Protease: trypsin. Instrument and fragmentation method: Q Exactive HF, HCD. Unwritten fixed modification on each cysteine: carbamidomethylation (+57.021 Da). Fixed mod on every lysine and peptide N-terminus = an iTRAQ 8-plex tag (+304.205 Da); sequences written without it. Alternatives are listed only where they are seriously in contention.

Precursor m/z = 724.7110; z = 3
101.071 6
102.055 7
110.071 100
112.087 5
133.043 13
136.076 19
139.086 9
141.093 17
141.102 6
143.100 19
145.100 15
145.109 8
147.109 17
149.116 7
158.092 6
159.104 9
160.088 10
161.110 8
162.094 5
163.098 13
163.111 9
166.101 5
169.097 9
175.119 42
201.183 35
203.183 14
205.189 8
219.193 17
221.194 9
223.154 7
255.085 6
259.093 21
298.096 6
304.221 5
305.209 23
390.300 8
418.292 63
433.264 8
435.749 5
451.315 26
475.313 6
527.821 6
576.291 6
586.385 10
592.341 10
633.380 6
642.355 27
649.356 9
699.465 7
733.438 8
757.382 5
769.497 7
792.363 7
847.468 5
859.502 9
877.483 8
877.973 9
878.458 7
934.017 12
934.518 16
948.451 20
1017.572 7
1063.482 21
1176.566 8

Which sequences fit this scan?
IPALCHLDGVSEVAACR [99%]

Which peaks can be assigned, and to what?
110.07 is Imm-H, 418.29 is b1, 175.12 is y1, 1063.48 is y10, 948.45 is y9, 133.04 is Imm-C(cam), 586.39 is b3, 859.50 is b5, 1176.57 is y11, 390.30 is a1, 792.36 is y7, 699.47 is b4, 102.06 is Imm-E, 158.09 is y1-NH3, 576.29 is y5, 112.09 is Imm-R-NH3

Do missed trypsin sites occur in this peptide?
No.

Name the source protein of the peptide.
Diaphorase subunit of the bidirectional hydrogenase (hoxU, B0JIR1), residues 32 to 48.

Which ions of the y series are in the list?
y1, y5, y7, y9, y10 and y11.

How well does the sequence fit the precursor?
The m/z should be 724.7117 in theory, so the error is -1.0 ppm.